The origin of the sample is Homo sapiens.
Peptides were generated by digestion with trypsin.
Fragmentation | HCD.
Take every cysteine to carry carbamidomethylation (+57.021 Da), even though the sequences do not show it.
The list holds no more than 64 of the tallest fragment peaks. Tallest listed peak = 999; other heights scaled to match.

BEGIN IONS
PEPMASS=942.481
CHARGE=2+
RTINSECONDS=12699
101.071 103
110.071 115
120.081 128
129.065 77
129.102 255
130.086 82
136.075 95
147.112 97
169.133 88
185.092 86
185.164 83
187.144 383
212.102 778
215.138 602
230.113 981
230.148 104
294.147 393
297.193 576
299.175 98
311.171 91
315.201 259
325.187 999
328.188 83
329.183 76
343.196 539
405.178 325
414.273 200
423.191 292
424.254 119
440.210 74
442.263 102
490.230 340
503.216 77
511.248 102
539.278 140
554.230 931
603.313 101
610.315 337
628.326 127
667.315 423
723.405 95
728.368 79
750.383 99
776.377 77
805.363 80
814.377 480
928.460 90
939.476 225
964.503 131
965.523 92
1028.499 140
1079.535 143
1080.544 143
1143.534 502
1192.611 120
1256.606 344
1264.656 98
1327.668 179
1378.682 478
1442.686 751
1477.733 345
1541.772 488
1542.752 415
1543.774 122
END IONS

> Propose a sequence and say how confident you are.
GATIVDALDTLFIMEM(ox)K (confidence 98%)

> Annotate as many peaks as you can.
y_1 = 147.112; y_2 = 294.147; y_3 = 423.191; y_4 = 554.230; y_5 = 667.315; y_6 = 814.377; y_8 = 1028.499; y_9 = 1143.534; y_10 = 1256.606; y_11 = 1327.668; y_12 = 1442.686; y_13 = 1541.772; b_2 = 129.065; b_3 = 230.113; b_4 = 343.196; b_5 = 442.263; b_7 = 628.326; y_1-H2O = 129.102; y_1-NH3 = 130.086; y_2-CH4SO = 230.148; y_3-H2O = 405.178; y_4-CH4SO = 490.230; y_5-CH4SO = 603.313; y_6-CH4SO = 750.383; y_9-CH4SO = 1079.535; y_12-CH4SO = 1378.682; b_3-H2O = 212.102; b_4-H2O = 325.187; b_5-H2O = 424.254; b_6-H2O = 539.278; b_7-H2O = 610.315; b_8-H2O = 723.405; b_10-H2O = 939.476; a_2 = 101.071; a_4 = 315.201; internal TI-CO = 187.144; internal TI = 215.138; internal IVD = 328.188; imm(F) = 120.081; y_9-CH4SO 13C = 1080.544

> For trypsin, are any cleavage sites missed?
Missed sites: 0.

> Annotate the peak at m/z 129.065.
The annotation at m/z 129.065 is b_2, which stands for the first 2 residues (GA), charge 1+.

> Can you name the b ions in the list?
b2, b3, b4, b5 and b7.

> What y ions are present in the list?
y1, y2, y3, y4, y5, y6, y8, y9, y10, y11, y12 and y13.